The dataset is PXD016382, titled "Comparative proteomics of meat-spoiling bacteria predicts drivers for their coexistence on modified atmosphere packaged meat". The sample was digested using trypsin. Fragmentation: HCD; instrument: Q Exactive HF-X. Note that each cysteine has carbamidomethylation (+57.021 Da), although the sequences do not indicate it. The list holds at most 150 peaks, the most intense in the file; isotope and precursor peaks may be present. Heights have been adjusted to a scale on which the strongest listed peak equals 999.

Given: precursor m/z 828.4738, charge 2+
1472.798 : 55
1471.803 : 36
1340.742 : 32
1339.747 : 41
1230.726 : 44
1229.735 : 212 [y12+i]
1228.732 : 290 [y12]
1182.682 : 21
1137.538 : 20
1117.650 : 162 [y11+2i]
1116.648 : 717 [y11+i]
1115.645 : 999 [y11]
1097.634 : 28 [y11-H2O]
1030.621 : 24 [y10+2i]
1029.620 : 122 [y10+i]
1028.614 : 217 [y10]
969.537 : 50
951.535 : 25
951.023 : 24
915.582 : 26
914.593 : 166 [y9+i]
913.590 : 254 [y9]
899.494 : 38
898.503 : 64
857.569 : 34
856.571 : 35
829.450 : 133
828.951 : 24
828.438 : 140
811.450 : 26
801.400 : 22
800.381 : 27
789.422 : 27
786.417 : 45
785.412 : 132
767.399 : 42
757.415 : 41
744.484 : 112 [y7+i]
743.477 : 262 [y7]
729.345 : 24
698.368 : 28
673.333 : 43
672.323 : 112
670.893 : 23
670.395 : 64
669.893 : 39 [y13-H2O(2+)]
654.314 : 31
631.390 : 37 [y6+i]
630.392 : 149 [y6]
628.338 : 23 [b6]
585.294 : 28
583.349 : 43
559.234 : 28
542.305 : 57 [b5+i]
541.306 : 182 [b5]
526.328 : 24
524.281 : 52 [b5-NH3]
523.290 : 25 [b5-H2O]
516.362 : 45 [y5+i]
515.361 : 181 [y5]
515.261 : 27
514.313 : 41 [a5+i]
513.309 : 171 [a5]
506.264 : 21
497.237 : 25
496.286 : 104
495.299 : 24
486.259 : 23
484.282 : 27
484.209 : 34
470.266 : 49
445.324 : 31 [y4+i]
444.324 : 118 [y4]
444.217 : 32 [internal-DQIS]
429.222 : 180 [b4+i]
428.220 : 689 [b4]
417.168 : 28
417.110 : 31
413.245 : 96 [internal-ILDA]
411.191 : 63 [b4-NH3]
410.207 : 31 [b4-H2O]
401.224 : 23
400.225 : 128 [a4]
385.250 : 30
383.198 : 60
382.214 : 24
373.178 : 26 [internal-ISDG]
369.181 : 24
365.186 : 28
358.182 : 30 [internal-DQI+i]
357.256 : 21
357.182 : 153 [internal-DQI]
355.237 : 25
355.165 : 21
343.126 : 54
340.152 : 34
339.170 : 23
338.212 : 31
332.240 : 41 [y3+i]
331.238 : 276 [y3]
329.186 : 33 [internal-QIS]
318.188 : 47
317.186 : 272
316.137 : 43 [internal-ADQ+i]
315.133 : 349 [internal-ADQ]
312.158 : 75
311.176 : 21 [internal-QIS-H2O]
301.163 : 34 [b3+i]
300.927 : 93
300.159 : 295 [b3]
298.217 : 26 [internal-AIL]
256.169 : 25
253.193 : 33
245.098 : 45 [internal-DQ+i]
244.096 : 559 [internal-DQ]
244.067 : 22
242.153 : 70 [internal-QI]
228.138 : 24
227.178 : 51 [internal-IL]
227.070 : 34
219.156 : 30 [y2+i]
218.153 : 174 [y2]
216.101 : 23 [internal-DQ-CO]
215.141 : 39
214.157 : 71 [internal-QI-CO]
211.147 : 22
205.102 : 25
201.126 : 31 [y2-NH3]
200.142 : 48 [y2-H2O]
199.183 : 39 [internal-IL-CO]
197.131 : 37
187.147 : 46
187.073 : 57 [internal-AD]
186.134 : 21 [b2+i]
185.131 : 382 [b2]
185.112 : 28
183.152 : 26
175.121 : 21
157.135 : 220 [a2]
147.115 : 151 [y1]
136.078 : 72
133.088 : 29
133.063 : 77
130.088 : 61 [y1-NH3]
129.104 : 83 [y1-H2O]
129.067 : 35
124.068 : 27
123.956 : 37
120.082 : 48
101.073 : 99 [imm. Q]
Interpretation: IADQISDGILDAILAK - 99%
Mods: none | Monoisotopic mass: 1654.9142 Da | Mass error: +11.4 ppm | Cleavages seen: 13 of 15 | Stretches of unproven order: I1-A2, G8-I9